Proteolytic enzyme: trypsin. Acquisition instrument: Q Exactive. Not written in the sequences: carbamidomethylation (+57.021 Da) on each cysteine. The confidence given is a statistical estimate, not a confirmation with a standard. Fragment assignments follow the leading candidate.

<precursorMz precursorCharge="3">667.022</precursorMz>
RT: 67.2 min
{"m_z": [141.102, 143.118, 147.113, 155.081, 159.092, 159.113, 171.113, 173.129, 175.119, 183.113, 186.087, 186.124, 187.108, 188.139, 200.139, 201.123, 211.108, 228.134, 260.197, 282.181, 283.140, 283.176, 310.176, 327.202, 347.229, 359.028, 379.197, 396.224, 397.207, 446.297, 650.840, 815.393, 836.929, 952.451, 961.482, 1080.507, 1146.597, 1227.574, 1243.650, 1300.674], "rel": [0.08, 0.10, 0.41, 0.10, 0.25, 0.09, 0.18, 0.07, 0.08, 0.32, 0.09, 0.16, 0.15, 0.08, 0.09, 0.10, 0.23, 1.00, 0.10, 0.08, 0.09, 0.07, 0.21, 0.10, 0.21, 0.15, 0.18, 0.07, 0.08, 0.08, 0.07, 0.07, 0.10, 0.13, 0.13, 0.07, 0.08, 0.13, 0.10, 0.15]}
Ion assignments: none made
Ranked matches: no peptide assigned
Measured neutral mass: 1998.044 Da